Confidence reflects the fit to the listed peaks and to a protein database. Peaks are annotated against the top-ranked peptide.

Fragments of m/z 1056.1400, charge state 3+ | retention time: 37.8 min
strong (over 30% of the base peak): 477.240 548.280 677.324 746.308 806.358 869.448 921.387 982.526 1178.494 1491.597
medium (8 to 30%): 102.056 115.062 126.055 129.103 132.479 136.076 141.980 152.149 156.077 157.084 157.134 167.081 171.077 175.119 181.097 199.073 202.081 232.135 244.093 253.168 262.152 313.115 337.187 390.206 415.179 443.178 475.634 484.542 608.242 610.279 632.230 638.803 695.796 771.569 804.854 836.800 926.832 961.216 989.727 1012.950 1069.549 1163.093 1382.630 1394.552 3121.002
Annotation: y1 = 175.119, y2 = 262.152, y3 = 390.206, y4 = 477.240, y5 = 548.280, y6 = 677.324, y7 = 806.358, y8 = 921.387, y10 = 1178.494, y12 = 1394.552, y13 = 1491.597, y13²⁺ = 746.308, b7 = 869.448, b8 = 982.526, b9 = 1069.549, b2-NH3 = 253.168, b12-NH3 = 1382.630, int(NS) = 202.081, int(EN) = 244.093, int(TPSE) = 415.179, int(PSEE) = 443.178, imm. E = 102.056
Assignment: LRVNQEELSENSSSTPSEEQDEEASQSR as its M+1 isotope, probable, 85%
Modified residues: none
Calculated mass: 3164.3978 Da
Intensity explained: 63%
Cleavages seen: 14 of 27
Source protein: Spermatogenesis-associated protein 13 (SPATA13, Q96N96)
Position in protein: 203-230
Organism: Homo sapiens
Observed mass: 3165.398 Da (M+1 peak)

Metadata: organism=Homo sapiens. The study maps proteome changes in primary human peripheral blood mononuclear cells upon inflammatory stimulation and subsequent dexamethasone treatment. This dataset holds the nuclear protein fraction of untreated control cells from three donors, each split into four fractions and measured twice. Recorded for this sample: material: peripheral blood mononuclear cells; treatment: untreated control; extract: nuclear proteins; method: Q Exactive LC-MS/MS. Proteolysis: trypsin. Dissociation method: HCD.